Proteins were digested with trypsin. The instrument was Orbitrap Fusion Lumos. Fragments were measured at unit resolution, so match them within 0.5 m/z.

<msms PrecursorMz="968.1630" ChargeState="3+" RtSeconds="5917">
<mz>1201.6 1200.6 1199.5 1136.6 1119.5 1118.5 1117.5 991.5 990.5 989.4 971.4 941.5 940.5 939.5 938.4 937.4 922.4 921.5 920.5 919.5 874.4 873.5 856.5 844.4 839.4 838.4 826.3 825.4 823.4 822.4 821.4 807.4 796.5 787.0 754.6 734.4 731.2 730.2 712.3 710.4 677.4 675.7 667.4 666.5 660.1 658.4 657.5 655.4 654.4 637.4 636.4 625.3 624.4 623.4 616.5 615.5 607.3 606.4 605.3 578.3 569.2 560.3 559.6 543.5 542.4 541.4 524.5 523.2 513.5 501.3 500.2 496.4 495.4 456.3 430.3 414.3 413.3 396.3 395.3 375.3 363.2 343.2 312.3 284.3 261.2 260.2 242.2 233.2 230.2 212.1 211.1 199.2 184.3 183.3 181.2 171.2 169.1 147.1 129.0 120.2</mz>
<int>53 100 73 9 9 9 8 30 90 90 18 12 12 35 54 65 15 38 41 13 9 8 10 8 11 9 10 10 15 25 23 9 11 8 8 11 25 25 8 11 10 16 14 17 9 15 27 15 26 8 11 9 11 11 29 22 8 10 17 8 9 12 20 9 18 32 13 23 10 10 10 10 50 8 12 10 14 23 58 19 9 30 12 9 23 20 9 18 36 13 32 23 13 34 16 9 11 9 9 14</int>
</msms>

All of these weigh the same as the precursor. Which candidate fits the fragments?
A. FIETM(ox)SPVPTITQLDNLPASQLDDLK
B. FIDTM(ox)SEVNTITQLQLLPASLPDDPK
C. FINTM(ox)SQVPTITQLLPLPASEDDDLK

The peptide is FINTM(ox)SQVPTITQLLPLPASEDDDLK (C). b and y ion matches: 10 for A, 4 for B and 14 for C.

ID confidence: 0.99
Marked peaks: 989.4 y9, 1199.5 y11, 937.4 b8, 495.4 y9++, 821.4 y7, 261.2 b2, 260.2 y2, 375.3 y3 or b3, 233.2 a2, 971.4 y9-H2O, 605.3 y5, 919.5 b8-H2O, 710.4 b6, 734.4 y6, 623.4 b5, 838.4 b7, 1118.5 b10-NH3, 874.4 y8-H2O, 147.1 y1, 242.2 y2-H2O, 1117.5 b10-H2O